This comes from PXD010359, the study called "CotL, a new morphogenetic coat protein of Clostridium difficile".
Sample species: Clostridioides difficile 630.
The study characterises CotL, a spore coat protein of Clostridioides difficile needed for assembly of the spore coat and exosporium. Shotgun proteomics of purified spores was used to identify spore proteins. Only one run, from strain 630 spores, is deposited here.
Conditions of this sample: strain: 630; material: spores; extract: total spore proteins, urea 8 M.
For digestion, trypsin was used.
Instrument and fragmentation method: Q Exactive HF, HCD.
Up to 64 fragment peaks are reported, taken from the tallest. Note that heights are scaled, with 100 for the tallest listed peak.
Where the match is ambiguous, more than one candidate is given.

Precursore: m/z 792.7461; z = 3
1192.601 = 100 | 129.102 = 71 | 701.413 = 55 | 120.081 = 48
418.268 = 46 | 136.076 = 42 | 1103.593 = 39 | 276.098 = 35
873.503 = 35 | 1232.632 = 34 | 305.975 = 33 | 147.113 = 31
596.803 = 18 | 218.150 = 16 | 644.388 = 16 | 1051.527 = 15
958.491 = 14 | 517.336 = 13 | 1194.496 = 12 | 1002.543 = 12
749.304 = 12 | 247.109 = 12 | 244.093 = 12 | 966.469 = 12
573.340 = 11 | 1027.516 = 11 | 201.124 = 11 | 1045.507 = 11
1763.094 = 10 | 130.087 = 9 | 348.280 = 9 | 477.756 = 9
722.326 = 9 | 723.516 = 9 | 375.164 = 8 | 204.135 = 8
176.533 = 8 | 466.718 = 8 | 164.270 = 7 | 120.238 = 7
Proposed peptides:
1. KIAM(ox)IAGPC(cam)SVETEDQIVSIAK - very strong
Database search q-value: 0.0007
Taxon: Clostridioides difficile
Measured neutral mass: 2375.216 Da
Marked peaks: 147.11 -> y1 +K | 218.15 -> y2 +A | 418.27 -> y4 +SI | 517.34 -> y5 +V | 873.50 -> y8 +DQI | 1002.54 -> y9 +E | 1103.59 -> y10 +T | 1232.63 -> y11 +E | 573.34 -> b5 | 644.39 -> b6 +A | 701.41 -> b7 +G | 958.49 -> b9 +PC(cam) | 1045.51 -> b10 +S | 129.10 -> y1-H2O | 130.09 -> y1-NH3 | 201.12 -> y2-NH3 | 1027.52 -> b10-H2O | 244.09 -> DQ internal